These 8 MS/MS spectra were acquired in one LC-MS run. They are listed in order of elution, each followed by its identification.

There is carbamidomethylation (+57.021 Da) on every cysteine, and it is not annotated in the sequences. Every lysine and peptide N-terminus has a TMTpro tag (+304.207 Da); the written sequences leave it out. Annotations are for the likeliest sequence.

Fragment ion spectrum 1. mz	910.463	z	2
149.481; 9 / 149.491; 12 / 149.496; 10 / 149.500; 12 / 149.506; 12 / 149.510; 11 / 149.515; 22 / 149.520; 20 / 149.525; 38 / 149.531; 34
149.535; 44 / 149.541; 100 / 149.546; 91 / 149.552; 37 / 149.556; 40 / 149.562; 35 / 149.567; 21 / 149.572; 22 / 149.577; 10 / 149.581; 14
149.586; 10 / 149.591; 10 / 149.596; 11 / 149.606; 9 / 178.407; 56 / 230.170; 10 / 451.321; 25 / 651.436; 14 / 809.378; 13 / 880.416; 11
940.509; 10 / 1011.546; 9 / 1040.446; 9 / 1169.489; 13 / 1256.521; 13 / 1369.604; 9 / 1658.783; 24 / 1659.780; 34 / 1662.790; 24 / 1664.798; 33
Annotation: 451.321 y1; 651.436 y3; 1169.489 b7; 1256.521 b8; 809.378 b4; 880.416 b5; 940.509 y5; 1369.604 b9; 1011.546 y6; 1040.446 b6
Best hit: SCEQACESLK
Chance of being right: 90%
Close rivals: n/a
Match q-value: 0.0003

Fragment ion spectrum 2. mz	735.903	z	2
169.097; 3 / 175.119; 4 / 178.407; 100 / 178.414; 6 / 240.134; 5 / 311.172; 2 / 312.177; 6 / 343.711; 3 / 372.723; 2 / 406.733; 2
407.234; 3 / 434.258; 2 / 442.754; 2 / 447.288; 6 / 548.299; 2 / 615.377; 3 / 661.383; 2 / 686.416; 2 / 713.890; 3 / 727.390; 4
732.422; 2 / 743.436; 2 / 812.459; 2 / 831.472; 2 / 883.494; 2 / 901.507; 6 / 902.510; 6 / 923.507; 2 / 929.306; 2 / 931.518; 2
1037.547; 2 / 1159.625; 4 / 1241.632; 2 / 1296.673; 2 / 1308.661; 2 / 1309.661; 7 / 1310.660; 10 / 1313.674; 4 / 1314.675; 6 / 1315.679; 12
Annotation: 312.177 y2; 175.119 y1; 1159.625 b8; 727.390 precursor-NH3^2+; 1037.547 y9; 931.518 b6; 732.422 b4; 434.258 b1; 661.383 b3; 923.507 y8; 548.299 b2
Best hit: ENLAQAVEHR
Chance of being right: 90%
Close rivals: n/a
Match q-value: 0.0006

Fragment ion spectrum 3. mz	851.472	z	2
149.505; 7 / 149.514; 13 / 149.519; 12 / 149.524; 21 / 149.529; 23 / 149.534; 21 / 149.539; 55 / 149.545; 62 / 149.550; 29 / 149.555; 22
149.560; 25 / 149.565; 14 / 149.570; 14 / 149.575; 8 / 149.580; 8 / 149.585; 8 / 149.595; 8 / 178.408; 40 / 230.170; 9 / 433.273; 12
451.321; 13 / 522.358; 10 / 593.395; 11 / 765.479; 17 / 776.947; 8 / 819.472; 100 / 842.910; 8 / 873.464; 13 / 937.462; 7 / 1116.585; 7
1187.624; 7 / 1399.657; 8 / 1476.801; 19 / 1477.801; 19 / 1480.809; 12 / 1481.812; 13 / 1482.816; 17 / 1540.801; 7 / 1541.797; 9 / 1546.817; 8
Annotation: 819.472 precursor-CH4SO^2+; 765.479 y5; 873.464 b5-CH4SO; 451.321 y1; 433.273 b1; 593.395 y3; 522.358 y2; 937.462 b5; 1116.585 b8-CH4SO; 1187.624 b9-CH4SO
Best hit: QM[Oxidation]ELDTAAAK
Chance of being right: 90%
Close rivals: n/a
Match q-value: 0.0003

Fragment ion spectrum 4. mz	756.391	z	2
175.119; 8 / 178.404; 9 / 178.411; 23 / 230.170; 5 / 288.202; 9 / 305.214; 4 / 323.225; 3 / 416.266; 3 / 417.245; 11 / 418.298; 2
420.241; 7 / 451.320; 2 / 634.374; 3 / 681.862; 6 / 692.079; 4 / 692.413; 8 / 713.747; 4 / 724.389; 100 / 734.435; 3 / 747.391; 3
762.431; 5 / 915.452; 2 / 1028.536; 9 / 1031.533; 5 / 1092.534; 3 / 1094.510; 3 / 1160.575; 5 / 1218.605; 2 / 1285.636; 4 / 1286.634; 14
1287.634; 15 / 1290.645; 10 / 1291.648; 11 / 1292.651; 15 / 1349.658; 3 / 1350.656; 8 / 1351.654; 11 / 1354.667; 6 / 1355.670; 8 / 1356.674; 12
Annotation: 724.389 precursor-CH4SO^2+; 417.245 y3; 1028.536 y9-CH4SO; 288.202 y2; 175.119 y1; 420.241 b1; 762.431 b4; 1031.533 b7-CH4SO; 1160.575 b8-CH4SO; 305.214 whole tag; 734.435 a4; 634.374 b3; 1092.534 y9; 915.452 y8-CH4SO
Best hit: DLTQM[Oxidation]ADELR
Chance of being right: 90%
Close rivals: n/a
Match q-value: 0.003

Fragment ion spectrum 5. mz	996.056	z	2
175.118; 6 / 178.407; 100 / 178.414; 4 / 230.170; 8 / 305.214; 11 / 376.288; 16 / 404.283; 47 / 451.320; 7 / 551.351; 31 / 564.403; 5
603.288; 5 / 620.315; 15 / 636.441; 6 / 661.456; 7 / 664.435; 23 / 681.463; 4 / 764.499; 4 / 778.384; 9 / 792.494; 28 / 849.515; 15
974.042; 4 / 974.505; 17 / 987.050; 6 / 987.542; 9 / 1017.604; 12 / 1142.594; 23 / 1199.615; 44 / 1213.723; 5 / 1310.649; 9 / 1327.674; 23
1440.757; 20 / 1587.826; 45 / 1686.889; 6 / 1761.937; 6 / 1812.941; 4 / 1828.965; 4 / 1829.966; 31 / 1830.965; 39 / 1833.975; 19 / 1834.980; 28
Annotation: 404.283 b1; 1587.826 y15; 1199.615 y12; 551.351 b2; 792.494 b4; 664.435 b3; 1142.594 y11; 1327.674 y13; 1440.757 y14; 974.505 y9; 376.288 a1; 620.315 y5; 849.515 b5; 1017.604 b7; 305.214 whole tag; 778.384 y7; 987.542 precursor-NH3^2+; 1310.649 y13-NH3; 175.118 y1; 636.441 a3; 987.050 precursor-H2O^2+; 603.288 y5-NH3; 1213.723 b9; 764.499 a4
Best hit: VFLQGPAPVGTPSFNR
Chance of being right: 99%
Close rivals: n/a
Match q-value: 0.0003

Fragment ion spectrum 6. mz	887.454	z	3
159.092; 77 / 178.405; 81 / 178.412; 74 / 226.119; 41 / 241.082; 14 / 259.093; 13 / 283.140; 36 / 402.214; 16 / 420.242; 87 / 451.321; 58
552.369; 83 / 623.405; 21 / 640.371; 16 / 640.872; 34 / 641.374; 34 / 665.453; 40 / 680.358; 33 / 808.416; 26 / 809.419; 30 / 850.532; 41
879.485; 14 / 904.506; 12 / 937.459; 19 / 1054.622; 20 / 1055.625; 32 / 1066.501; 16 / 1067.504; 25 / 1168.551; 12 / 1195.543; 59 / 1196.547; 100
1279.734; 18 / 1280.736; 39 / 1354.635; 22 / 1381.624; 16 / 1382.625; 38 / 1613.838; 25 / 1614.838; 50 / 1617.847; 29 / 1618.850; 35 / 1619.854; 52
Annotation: 420.242 b1; 552.369 y2; 159.092 Imm-W; 1195.543 b7; 451.321 y1; 226.119 internal PQ; 850.532 y5; 665.453 y3; 283.140 internal PQG; 680.358 b3; 808.416 b4; 1054.622 y7; 937.459 b5; 1279.734 y9; 1381.624 b8; 640.371 y9^2+; 1066.501 b6; 241.082 internal EE-H2O; 259.093 internal EE
Best hit: DPYQEEEWPQGFGQLTK
Chance of being right: 99%
Close rivals: n/a
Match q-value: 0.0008

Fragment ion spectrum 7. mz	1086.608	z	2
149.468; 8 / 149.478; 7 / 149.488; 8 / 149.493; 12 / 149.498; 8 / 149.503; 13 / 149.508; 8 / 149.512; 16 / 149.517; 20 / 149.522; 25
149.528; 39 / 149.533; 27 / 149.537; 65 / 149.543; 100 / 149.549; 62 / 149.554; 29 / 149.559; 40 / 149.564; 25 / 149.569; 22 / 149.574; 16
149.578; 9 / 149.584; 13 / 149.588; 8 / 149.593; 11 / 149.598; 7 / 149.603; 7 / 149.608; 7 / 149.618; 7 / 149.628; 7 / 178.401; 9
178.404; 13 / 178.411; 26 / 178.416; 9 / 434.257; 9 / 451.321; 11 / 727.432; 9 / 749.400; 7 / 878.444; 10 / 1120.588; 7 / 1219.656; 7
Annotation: 451.321 y1; 878.444 b5; 434.257 b1; 727.432 y3; 749.400 b4
Best hit: ELSDEIQVQVFEK
Chance of being right: 90%
Close rivals: n/a
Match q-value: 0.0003

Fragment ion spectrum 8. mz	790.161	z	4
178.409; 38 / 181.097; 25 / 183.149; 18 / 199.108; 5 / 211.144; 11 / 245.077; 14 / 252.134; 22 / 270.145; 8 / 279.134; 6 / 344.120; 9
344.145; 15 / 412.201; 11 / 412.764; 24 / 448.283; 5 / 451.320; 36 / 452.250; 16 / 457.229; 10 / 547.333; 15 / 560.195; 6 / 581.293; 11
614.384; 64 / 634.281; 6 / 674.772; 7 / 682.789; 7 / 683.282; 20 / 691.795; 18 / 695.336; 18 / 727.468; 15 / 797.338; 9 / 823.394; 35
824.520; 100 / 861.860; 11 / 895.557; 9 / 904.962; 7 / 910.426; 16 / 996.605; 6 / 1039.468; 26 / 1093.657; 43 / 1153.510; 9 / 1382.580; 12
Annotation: 824.520 y4; 614.384 y2; 1093.657 y7; 451.320 y1; 823.394 b4; 1039.468 b6; 181.097 internal PT-H2O; 412.764 y4^2+; 252.134 internal PTA-H2O; 183.149 internal IP-CO; 695.336 b3; 910.426 b5; 452.250 b1; 547.333 y7^2+; 727.468 y3; 344.145 internal DID; 245.077 internal DE; 1382.580 b9; 211.144 internal IP; 581.293 b2; 457.229 internal IDEV; 344.120 internal NND; 895.557 y5; 1153.510 b7; 270.145 internal PTA; 996.605 y6; 199.108 internal PT; 448.283 y5^2+
Best hit: M[Oxidation]ENQSENNDIDEVIIPTAPLYK
Chance of being right: 99%
Close rivals: n/a
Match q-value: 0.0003

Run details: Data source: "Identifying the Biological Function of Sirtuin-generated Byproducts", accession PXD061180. organism=Homo sapiens. Experimental condition: strain: HCT116; material: cell lysate; extract: soluble fraction after 48-58 °C heat gradient; multiplexed treatments: water control, O-acetyl-ADP-ribose, ADP-ribose, nicotinamide, NAD, AMP (1 mM each). The protein sample was treated with trypsin for digestion. Setup: Orbitrap Fusion Lumos, HCD.